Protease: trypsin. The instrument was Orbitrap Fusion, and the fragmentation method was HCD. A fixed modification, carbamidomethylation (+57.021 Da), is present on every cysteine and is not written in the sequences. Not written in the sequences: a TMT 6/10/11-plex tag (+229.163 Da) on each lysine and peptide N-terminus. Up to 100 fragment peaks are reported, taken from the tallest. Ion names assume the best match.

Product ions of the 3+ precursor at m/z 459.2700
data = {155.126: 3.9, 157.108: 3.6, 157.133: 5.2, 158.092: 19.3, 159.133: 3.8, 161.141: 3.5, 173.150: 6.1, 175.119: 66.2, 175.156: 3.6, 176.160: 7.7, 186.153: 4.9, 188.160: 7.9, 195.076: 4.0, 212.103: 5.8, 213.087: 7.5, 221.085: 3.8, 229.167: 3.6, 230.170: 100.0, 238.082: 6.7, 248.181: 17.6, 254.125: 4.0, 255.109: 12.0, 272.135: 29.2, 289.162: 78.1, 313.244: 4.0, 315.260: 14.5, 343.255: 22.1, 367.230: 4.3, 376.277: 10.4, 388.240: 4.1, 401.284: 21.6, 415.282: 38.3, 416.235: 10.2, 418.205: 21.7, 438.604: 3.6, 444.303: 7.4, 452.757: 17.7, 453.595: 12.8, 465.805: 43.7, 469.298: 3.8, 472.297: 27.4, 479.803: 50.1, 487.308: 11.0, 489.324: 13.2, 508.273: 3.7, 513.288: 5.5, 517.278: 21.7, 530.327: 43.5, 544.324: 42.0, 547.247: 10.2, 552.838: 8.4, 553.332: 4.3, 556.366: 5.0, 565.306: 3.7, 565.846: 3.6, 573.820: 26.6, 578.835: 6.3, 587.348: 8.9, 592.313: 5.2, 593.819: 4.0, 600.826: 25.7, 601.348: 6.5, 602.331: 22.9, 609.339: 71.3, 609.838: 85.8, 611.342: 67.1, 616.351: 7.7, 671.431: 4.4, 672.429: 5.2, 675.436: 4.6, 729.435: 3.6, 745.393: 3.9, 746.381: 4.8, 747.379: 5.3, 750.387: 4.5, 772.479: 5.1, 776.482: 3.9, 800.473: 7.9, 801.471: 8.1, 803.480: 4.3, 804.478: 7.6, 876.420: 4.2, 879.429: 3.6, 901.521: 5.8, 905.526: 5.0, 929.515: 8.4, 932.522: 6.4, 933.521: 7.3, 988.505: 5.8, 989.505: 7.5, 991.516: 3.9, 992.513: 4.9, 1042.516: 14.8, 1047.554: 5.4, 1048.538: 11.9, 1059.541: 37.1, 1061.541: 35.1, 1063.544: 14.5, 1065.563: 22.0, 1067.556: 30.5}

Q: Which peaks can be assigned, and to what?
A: 157.108 y1-H2O, 158.092 y1-NH3, 175.119 y1, 230.170 tag ion, 272.135 y2-NH3, 289.162 y2, 315.260 a1, 343.255 b1, 415.282 b3++, 418.205 y3, 444.303 a2, 452.757 y5++, 453.595 parent-NH3+++, 472.297 b2, 479.803 b4++, 508.273 y6-H2O++, 517.278 y6++, 544.324 b5++, 547.247 y4, 601.348 b6++, 616.351 internal EKE, 745.393 internal EKEE

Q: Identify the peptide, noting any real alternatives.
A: LEKEENR, almost certain, 99%

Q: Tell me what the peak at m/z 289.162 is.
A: The ion y2 accounts for m/z 289.162: the last 2 residues (NR), charge 1+.

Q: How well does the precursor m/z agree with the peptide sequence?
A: Theoretical m/z 459.2697; mass error +0.7 ppm.

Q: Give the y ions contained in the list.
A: y1, y2, y3, y4, y5 and y6.

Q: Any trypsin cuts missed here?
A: The enzyme failed to cut after K3, giving a count of 1.